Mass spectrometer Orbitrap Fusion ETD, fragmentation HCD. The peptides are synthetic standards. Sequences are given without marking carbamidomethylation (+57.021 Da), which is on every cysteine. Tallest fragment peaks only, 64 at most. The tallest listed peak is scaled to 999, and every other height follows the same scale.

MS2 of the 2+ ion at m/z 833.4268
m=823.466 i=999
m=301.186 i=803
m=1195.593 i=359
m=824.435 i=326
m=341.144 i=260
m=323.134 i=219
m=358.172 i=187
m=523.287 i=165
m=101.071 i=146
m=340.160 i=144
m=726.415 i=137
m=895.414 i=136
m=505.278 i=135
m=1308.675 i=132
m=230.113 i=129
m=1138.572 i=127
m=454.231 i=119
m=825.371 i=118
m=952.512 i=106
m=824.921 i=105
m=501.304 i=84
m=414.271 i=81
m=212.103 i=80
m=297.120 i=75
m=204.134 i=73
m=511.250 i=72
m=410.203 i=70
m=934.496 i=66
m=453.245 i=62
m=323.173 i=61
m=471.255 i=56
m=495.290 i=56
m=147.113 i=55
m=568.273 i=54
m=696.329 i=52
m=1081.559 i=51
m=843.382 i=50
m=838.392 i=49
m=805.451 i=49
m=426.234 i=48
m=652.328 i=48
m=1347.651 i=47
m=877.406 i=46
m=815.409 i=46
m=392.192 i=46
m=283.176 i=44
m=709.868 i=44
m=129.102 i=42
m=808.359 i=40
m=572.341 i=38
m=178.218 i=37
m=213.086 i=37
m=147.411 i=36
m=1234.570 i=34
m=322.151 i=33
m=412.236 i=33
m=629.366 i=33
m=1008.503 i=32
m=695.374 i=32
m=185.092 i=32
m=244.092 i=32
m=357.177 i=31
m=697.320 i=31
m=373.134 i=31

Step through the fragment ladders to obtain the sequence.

The precursor appears at m/z 833.4268 with charge 2+; its neutral mass is 1664.839 Da.

We read the y series from the C-terminus, starting from water plus a proton (19.018):
y1 147.113: +128.095 = K
y2 204.134: +57.021 = G
y3 301.186: +97.052 = P
y4 414.271: +113.085 = L/I
y5 501.304: +87.033 = S
y6 572.341: +71.037 = A
y7 629.366: +57.025 = G
y8 726.415: +97.049 = P
y9 823.466: +97.051 = P
y10 952.512: +129.046 = E
y11 1081.559: +129.047 = E
y12 1138.572: +57.013 = G
y13 1195.593: +57.021 = G
y14 1308.675: +113.082 = L/I
Last y ion to MH+: 357.17 = an unassigned stretch

The b-ion series, read from the N-terminus, with a start of 1.007 (one proton):
b2 230.113: +229.106 = a gap that fits Q + T (order open)
b3 358.172: +128.059 = Q
b4 471.255: +113.083 = L/I
b ion 843.382: +372.127 = an unassigned stretch

These singly charged ions give only part of the sequence: [gap 229.106]QLGGEEPPGASLPGK. Leu and Ile weigh the same, so both are written L.

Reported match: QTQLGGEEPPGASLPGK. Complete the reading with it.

229.106: QT, 229.106 by calculation
The whole peptide comes to 1664.837 Da, against 1664.839 measured.

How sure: 99%
Marked peaks:
  823.466 y9
  301.186 y3
  1195.593 y13
  341.144 b3-NH3
  358.172 b3
  523.287 int(PPGASL)
  101.071 a1
  340.160 b3-H2O
  726.415 y8
  1308.675 y14
  230.113 b2
  1138.572 y12
  454.231 b4-NH3
  825.371 b8-H2O
  952.512 y10
  824.921 p-NH3++
  501.304 y5
  414.271 y4
  212.103 b2-H2O
  204.134 y2
  511.250 b5-NH3
  410.203 int(PPGAS)
  934.496 y10-H2O
  453.245 b4-H2O
  323.173 int(PPGA)
  471.255 b4
  147.113 y1
  568.273 b6-NH3
  696.329 b7-H2O
  1081.559 y11
  843.382 b8
  805.451 y9-H2O
  426.234 int(PGASL)
  1347.651 b14-H2O
  283.176 y3-H2O
  709.868 y15-H2O++
  129.102 y1-H2O
  572.341 y6
  213.086 b2-NH3
  1234.570 b13-H2O
  412.236 y9++
  629.366 y7
  244.092 int(GGE)
  357.177 int(LGGE)
  697.320 b7-NH3
  373.134 int(GGEE)